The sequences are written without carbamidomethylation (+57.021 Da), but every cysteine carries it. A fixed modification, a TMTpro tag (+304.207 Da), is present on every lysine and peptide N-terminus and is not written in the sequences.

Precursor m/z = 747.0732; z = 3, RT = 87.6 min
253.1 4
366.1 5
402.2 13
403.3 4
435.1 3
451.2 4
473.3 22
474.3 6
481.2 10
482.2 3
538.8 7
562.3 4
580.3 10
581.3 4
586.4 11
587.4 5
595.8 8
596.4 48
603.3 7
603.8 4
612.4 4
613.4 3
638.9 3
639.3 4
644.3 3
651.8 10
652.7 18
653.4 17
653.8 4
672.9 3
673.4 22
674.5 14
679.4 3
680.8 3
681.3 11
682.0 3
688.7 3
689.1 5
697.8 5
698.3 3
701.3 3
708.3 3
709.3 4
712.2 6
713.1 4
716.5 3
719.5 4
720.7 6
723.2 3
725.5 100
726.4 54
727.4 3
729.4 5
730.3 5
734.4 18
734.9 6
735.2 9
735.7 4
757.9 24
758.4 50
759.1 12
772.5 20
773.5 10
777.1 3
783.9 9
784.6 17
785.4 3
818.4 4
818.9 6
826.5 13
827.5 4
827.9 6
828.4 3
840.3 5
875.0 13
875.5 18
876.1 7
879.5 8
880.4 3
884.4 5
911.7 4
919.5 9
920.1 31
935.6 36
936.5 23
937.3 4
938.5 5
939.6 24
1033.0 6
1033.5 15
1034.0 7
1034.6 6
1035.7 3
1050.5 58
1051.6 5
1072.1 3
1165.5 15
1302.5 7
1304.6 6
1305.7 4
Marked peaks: 402.2 (y3) | 473.3 (y4) | 586.4 (y5) | 673.4 (y6) | 772.5 (y7) | 935.6 (y8) | 681.3 (y12(2+)) | 757.9 (y14(2+)) | 612.4 (b3) | 725.5 (b4) | 879.5 (b6) | 603.3 (b9(2+)) | 652.7 (b10(2+)) | 734.4 (b11(2+)) | 783.9 (b12(2+)) | 919.5 (b15(2+)) | 1033.5 (b17(2+)) | 875.0 (b14-H2O(2+)) | 403.3 (y3 13C) | 474.3 (y4 13C) | 587.4 (y5 13C) | 726.4 (b4 13C) | 773.5 (y7 13C) | 880.4 (b6 13C) | 936.5 (y8 13C)
Putative peptide: SGYLPGPNDVYVSLAQVR (secure, 99%)
Elemental formula: C95[13C]7H160N24[15N]2O30; Bonds covered: 11 of 17; From protein: Transcription termination factor Rho (rho, A0A291QGB5); Protein positions: 320-337; Organism: Streptomyces formicae; Neutral mass: 2238.198 Da; Order not shown by the fragments: S1-Y3, P5-G6, P7-D9, Q16-V17

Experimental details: Sampled organism(s): Streptomyces formicae. Recorded for this sample: material: whole-cell biomass; medium: SFM agar; time: 5 days growth. The digest was prepared with trypsin. Measured on Orbitrap Eclipse (CID). Fragment m/z values are accurate only to about 0.5.